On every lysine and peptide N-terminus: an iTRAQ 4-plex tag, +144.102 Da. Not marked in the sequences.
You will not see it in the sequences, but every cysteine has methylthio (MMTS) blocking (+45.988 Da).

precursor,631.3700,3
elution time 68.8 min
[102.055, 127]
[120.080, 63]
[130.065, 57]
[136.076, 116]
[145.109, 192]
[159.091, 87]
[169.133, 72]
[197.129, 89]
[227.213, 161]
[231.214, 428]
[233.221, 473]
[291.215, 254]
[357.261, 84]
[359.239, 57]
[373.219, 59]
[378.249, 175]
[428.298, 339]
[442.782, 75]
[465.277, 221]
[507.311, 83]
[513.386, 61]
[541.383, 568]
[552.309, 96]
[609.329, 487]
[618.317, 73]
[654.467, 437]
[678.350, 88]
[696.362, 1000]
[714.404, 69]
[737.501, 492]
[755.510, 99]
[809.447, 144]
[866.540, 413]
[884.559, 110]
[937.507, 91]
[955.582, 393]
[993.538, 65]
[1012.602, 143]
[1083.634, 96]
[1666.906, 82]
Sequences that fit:
  LVALLTEAGAISGSSSK	99%
Calculated mass: 1891.0870 Da; Precursor mass error: +0.6 ppm; Explained intensity: 74%; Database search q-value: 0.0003; Measured neutral mass: 1891.088 Da; Residues the ladder does not order: L1-V2
What each peak is:
291.22 → y1 +K
378.25 → y2 +S
465.28 → y3 +S
552.31 → y4 +S
609.33 → y5 +G
696.36 → y6 +S
809.45 → y7 +I
937.51 → y9 +GA
357.26 → b2 +LV
428.30 → b3 +A
541.38 → b4 +L
654.47 → b5 +L
755.51 → b6 +T
884.56 → b7 +E
955.58 → b8 +A
1012.60 → b9 +G
1083.63 → b10 +A
678.35 → y6-18
737.50 → b6-18
866.54 → b7-18
513.39 → a4
102.06 → E immonium
145.11 → tag ion

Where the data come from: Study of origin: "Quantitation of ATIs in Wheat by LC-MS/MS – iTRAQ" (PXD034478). Species in the dataset: Triticum aestivum and Triticum turgidum subsp. durum. Amylase/trypsin inhibitors (ATIs) were silenced in common wheat (Bobwhite, by RNAi) and durum wheat (Svevo, by CRISPR-Cas9 editing), and controls and silenced lines were compared by several LC-MS/MS quantitation approaches. In this iTRAQ dataset each durum or common wheat repetition combined the control cultivar (two channels) and one silenced line (two channels) in a 4-plex, fractionated into 12 high-pH fractions. Flour extracted with 50% 1-propanol/Tris/DTT (total extractable protein), acetone precipitation, trypsin digestion, iTRAQ 4-plex labelling, high-pH RP fractionation into 12 fractions, nanoLC on PepMap C18 with Q Exactive HF DDA. Sample conditions: material: wholemeal flour (grain); extract: total extractable protein (50% 1-propanol, Tris-HCl, DTT), tryptic peptides; itraq mix: control cultivar (114, 116) and ATI-silenced line (115, 117). Digestion of the proteins employed trypsin. Instrument | Q Exactive HF.